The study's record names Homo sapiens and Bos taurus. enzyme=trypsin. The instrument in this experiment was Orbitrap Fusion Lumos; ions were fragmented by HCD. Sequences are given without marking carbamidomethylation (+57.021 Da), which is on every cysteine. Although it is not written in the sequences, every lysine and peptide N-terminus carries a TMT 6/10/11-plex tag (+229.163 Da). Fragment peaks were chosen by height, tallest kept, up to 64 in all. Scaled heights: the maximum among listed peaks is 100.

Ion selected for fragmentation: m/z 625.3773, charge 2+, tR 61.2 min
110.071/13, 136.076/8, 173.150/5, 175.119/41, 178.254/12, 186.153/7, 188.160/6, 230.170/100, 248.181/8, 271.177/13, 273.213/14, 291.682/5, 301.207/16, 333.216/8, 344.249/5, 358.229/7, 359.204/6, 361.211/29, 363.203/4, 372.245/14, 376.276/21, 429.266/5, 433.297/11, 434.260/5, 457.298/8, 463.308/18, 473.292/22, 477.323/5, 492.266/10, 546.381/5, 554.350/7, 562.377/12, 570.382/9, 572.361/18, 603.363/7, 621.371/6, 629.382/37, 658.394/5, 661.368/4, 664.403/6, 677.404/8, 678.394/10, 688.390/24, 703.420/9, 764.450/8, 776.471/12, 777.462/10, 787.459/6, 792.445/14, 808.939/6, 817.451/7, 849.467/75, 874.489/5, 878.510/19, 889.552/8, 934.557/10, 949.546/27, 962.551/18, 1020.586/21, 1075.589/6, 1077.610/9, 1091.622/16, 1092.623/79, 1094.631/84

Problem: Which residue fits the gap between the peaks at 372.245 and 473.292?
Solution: The difference is 101.047, which corresponds to threonine (T), residue mass 101.048.

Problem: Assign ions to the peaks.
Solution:
  175.119 y1 +R
  621.371 y5
  678.394 y6 +G
  777.462 y7 +V
  878.510 y8 +T
  949.546 y9 +A
  301.207 b1 +A
  372.245 b2 +A
  473.292 b3 +T
  572.361 b4 +V
  629.382 b5 +G
  792.445 b6 +Y
  849.467 b7 +G
  962.551 b8 +I
  271.177 y2-NH3
  661.368 y6-NH3
  554.350 b4-H2O
  273.213 a1
  344.249 a2
  764.450 a6
  934.557 a8
  136.076 Y immonium
  230.170 intact tag

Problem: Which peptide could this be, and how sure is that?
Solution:
- AATVGYGILR 0.99

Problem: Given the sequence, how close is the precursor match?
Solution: By calculation the m/z is 625.3769, which means an error of +0.6 ppm.

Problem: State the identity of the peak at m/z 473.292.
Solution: Assignment for m/z 473.292: b3, i.e. the first 3 residues (AAT), charge 1+.